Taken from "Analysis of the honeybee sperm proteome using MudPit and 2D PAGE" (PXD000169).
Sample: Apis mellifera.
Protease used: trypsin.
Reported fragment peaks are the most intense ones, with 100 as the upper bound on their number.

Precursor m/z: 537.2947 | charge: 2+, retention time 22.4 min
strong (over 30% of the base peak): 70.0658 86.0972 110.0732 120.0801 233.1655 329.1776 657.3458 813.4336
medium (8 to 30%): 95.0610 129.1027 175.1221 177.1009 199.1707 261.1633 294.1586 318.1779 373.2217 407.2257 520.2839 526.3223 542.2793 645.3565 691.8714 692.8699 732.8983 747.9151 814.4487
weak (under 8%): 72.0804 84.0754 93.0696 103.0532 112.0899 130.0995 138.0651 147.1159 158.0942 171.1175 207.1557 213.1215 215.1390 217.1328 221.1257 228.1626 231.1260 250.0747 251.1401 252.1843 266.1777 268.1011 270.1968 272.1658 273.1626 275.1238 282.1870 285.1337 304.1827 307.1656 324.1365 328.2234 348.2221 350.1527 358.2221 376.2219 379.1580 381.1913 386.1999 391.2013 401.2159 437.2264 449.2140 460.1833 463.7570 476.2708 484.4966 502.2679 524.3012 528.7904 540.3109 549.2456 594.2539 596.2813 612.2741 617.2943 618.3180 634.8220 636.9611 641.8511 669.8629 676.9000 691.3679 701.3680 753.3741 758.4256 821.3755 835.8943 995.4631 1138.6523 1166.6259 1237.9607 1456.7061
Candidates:
  FLGVHFTPR [99%]
PTMs: none
Molecular formula: C52H76N14O11
Calculated monoisotopic mass: 1072.5818 Da
Backbone bonds with an ion: 8 of 8
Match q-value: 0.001
Precursor neutral mass: 1072.575 Da
Specificity: one end was not made by the enzyme
Fragment ions: P immonium 70.0658, V immonium 72.0804, L/I immonium 86.0972, H immonium 110.0732, R-NH3 immonium 112.0899, F immonium 120.0801, y1-NH3 158.0942, y1 175.1221, a2 233.1655, b2 261.1633, y2 272.1658, HF internal 285.1337, GVH internal 294.1586, b3 318.1779, y5++ 329.1776, y3 373.2217, y7++ 407.2257, y8++ 463.7570, y4-H2O 502.2679, y4 520.2839, parent-NH3++ 528.7904, y5 657.3458, b6 701.3680, y7 813.4336, y7 M+1 814.4487